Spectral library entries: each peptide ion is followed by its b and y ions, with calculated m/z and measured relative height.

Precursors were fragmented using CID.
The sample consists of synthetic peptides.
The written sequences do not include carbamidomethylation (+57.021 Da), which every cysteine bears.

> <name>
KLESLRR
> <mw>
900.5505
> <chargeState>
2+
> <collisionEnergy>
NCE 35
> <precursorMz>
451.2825
> 175.119 : 92.8 <y1>
> 242.186 : 11.5 <b2>
> 266.172 : 18.6 <y4^2>
> 286.176 : 3.5 <b5^2>
> 330.693 : 31.4 <y5^2>
> 364.227 : 16.2 <b6^2>
> 371.229 : 34.2 <b3>
> 387.235 : 65.1 <y6^2>
> 444.304 : 14.1 <y3>
> 458.261 : 5.1 <b4>
> 531.336 : 51.5 <y4>
> 571.345 : 9.2 <b5>
> 660.379 : 33.6 <y5>
> 727.446 : 100.0 <b6>
> 773.463 : 16.4 <y6>

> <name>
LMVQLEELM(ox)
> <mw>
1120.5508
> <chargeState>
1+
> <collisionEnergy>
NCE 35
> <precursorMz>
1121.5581
> 344.200 : 0.3 <b3>
> 408.180 : 0.6 <y3>
> 472.259 : 3.2 <b4>
> 537.222 : 3.2 <y4>
> 585.343 : 9.5 <b5>
> 650.307 : 10.3 <y5>
> 714.385 : 19.8 <b6>
> 778.365 : 7.8 <y6>
> 843.428 : 63.7 <b7>
> 877.434 : 8.6 <y7>
> 956.512 : 100.0 <b8>
> 1008.474 : 0.4 <y8>

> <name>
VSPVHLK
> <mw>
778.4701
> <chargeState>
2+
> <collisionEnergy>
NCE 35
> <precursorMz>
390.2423
> 147.113 : 1.3 <y1>
> 187.108 : 36.9 <b2>
> 260.197 : 1.6 <y2>
> 284.160 : 0.3 <b3>
> 297.192 : 95.7 <y5^2>
> 317.190 : 0.1 <b6^2>
> 340.708 : 7.5 <y6^2>
> 383.229 : 0.8 <b4>
> 397.256 : 1.3 <y3>
> 496.324 : 1.2 <y4>
> 520.288 : 1.9 <b5>
> 593.377 : 100.0 <y5>
> 633.372 : 1.6 <b6>
> 680.409 : 5.9 <y6>

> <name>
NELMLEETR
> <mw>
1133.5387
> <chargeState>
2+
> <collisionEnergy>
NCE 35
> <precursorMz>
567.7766
> 175.119 : 3.2 <y1>
> 244.093 : 43.6 <b2>
> 276.167 : 9.7 <y2>
> 357.177 : 83.9 <b3>
> 405.209 : 24.7 <y3>
> 446.234 : 2.2 <y7^2>
> 488.217 : 38.1 <b4>
> 510.755 : 2.2 <y8^2>
> 534.252 : 53.5 <y4>
> 601.301 : 24.7 <b5>
> 647.336 : 81.8 <y5>
> 730.344 : 14.6 <b6>
> 778.376 : 100.0 <y6>
> 859.387 : 9.8 <b7>
> 891.460 : 93.1 <y7>
> 960.434 : 8.6 <b8>
> 1020.503 : 0.3 <y8>

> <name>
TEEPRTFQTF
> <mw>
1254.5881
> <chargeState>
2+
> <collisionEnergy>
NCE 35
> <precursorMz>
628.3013
> 231.098 : 29.8 <b2>
> 267.134 : 32.4 <y2>
> 307.151 : 0.1 <b5^2>
> 360.140 : 28.2 <b3>
> 395.193 : 4.1 <y3>
> 431.209 : 1.5 <b7^2>
> 448.735 : 1.4 <y7^2>
> 457.193 : 1.0 <b4>
> 495.238 : 17.3 <b8^2>
> 542.261 : 1.9 <y4>
> 545.762 : 100.0 <b9^2>
> 577.777 : 1.4 <y9^2>
> 613.294 : 7.8 <b5>
> 643.309 : 1.8 <y5>
> 714.342 : 6.9 <b6>
> 799.410 : 2.3 <y6>
> 861.410 : 20.6 <b7>
> 896.462 : 70.8 <y7>
> 989.469 : 59.9 <b8>
> 1025.505 : 40.3 <y8>
> 1090.516 : 9.8 <b9>
> 1154.548 : 0.3 <y9>

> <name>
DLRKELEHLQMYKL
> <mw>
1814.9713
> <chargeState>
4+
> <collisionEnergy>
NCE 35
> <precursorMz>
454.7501
> 132.102 : 7.1 <y1>
> 193.113 : 0.7 <b3^2>
> 212.134 : 1.4 <y3^2>
> 229.118 : 13.0 <b2>
> 252.485 : 2.3 <b6^3>
> 257.161 : 2.1 <b4^2>
> 260.197 : 10.5 <y2>
> 321.682 : 10.7 <b5^2>
> 341.186 : 13.0 <b8^3>
> 378.224 : 9.4 <b6^2>
> 385.219 : 6.2 <b3>
> 392.214 : 4.4 <y9^3>
> 398.225 : 64.3 <y6^2>
> 423.260 : 27.6 <y3>
> 442.745 : 16.1 <b7^2>
> 465.247 : 2.8 <b11^3>
> 466.755 : 3.9 <y7^2>
> 477.927 : 3.0 <y11^3>
> 511.275 : 82.2 <b8^2>
> 513.314 : 12.8 <b4>
> 519.601 : 8.0 <b12^3>
> 529.961 : 26.9 <y12^3>
> 531.276 : 15.1 <y8^2>
> 554.301 : 36.5 <y4>
> 562.299 : 20.6 <b13^3>
> 567.655 : 100.0 <y13^3>
> 567.817 : 100.0 <b9^2>
> 587.818 : 12.7 <y9^2>
> 631.846 : 19.3 <b10^2>
> 642.357 : 6.5 <b5>
> 652.339 : 6.6 <y10^2>
> 682.359 : 9.6 <y5>
> 697.366 : 16.7 <b11^2>
> 716.387 : 0.7 <y11^2>
> 755.441 : 0.4 <b6>
> 778.898 : 30.9 <b12^2>
> 794.437 : 1.0 <y12^2>
> 795.443 : 7.1 <y6>
> 884.484 : 1.4 <b7>
> 932.502 : 0.5 <y7>
> 1061.545 : 0.1 <y8>

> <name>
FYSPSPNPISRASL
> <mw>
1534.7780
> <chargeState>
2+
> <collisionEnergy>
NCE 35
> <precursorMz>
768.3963
> 219.134 : 0.4 <y2>
> 290.171 : 0.4 <y3>
> 311.139 : 6.6 <b2>
> 372.224 : 1.2 <y7^2>
> 398.171 : 9.3 <b3>
> 429.246 : 1.0 <y8^2>
> 446.272 : 5.0 <y4>
> 477.772 : 24.0 <y9^2>
> 495.224 : 3.0 <b4>
> 521.288 : 7.7 <y10^2>
> 533.304 : 12.5 <y5>
> 569.814 : 91.3 <y11^2>
> 582.256 : 3.5 <b5>
> 613.330 : 100.0 <y12^2>
> 646.388 : 2.7 <y6>
> 679.309 : 2.9 <b6>
> 694.862 : 6.6 <y13^2>
> 702.849 : 41.8 <b13^2>
> 743.441 : 26.3 <y7>
> 793.352 : 4.3 <b7>
> 857.484 : 3.3 <y8>
> 890.404 : 0.3 <b8>
> 954.537 : 30.2 <y9>
> 1003.488 : 5.7 <b9>
> 1041.569 : 7.0 <y10>
> 1090.520 : 2.1 <b10>
> 1138.621 : 30.9 <y11>
> 1225.654 : 18.8 <y12>
> 1246.621 : 1.8 <b11>
> 1317.659 : 4.2 <b12>
> 1388.717 : 0.1 <y13>
> 1404.691 : 0.2 <b13>

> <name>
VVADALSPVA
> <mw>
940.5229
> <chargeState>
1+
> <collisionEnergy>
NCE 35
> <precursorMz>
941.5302
> 270.181 : 0.1 <b3>
> 286.176 : 8.5 <y3>
> 373.208 : 15.1 <y4>
> 385.208 : 2.4 <b4>
> 456.245 : 5.0 <b5>
> 486.292 : 3.8 <y5>
> 557.329 : 18.1 <y6>
> 569.329 : 27.4 <b6>
> 656.361 : 100.0 <b7>
> 672.356 : 6.2 <y7>
> 743.393 : 7.1 <y8>
> 753.414 : 12.0 <b8>
> 842.462 : 0.4 <y9>
> 852.483 : 78.7 <b9>

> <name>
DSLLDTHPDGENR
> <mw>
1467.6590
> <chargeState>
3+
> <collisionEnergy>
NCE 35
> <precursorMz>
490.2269
> 175.119 : 2.6 <y1>
> 203.066 : 4.7 <b2>
> 289.162 : 0.9 <y2>
> 316.150 : 7.4 <b3>
> 344.156 : 1.5 <y6^2>
> 412.686 : 2.9 <y7^2>
> 418.204 : 0.3 <y3>
> 429.234 : 6.6 <b4>
> 440.214 : 0.3 <b8^2>
> 463.210 : 12.2 <y8^2>
> 475.226 : 1.0 <y4>
> 520.723 : 52.8 <y9^2>
> 526.238 : 1.8 <b10^2>
> 544.261 : 2.2 <b5>
> 577.265 : 100.0 <y10^2>
> 590.253 : 0.8 <y5>
> 590.759 : 0.8 <b11^2>
> 633.807 : 31.3 <y11^2>
> 645.309 : 0.5 <b6>
> 677.323 : 0.3 <y12^2>
> 687.306 : 1.1 <y6>
> 782.368 : 0.6 <b7>
> 879.421 : 0.1 <b8>
> 925.412 : 0.1 <y8>

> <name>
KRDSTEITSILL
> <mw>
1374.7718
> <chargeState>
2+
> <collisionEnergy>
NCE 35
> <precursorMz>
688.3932
> 245.186 : 4.0 <y2>
> 285.203 : 1.5 <b2>
> 358.270 : 0.5 <y3>
> 359.180 : 0.3 <b6^2>
> 400.230 : 2.3 <b3>
> 415.722 : 6.0 <b7^2>
> 445.302 : 0.8 <y4>
> 466.246 : 3.2 <b8^2>
> 487.262 : 1.0 <b4>
> 509.762 : 10.1 <b9^2>
> 546.350 : 2.0 <y5>
> 566.304 : 70.4 <b10^2>
> 588.310 : 1.1 <b5>
> 622.846 : 100.0 <b11^2>
> 624.346 : 1.2 <y11^2>
> 659.434 : 3.7 <y6>
> 717.353 : 7.3 <b6>
> 788.476 : 0.5 <y7>
> 830.437 : 20.2 <b7>
> 889.524 : 0.4 <y8>
> 931.484 : 6.8 <b8>
> 976.556 : 0.3 <y9>
> 1018.516 : 4.2 <b9>
> 1091.583 : 0.1 <y10>
> 1131.600 : 15.9 <b10>
> 1244.684 : 0.6 <b11>
> 1247.684 : 1.1 <y11>

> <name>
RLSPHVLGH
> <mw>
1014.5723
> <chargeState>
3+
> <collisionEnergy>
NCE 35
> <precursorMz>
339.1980
> 156.077 : 32.7 <y1>
> 179.116 : 0.2 <b3^2>
> 213.098 : 31.6 <y2>
> 213.129 : 31.6 <y4^2>
> 227.642 : 0.6 <b4^2>
> 270.192 : 3.6 <b2>
> 296.172 : 100.0 <b5^2>
> 326.182 : 38.2 <y3>
> 330.185 : 8.0 <y6^2>
> 345.706 : 19.5 <b6^2>
> 357.224 : 17.4 <b3>
> 373.701 : 1.4 <y7^2>
> 402.248 : 9.8 <b7^2>
> 425.251 : 65.4 <y4>
> 430.243 : 0.8 <y8^2>
> 430.759 : 18.0 <b8^2>
> 454.277 : 14.4 <b4>
> 562.310 : 4.6 <y5>
> 591.336 : 17.7 <b5>
> 659.362 : 0.8 <y6>
> 690.405 : 1.2 <b6>
> 746.394 : 0.3 <y7>
> 860.510 : 0.1 <b8>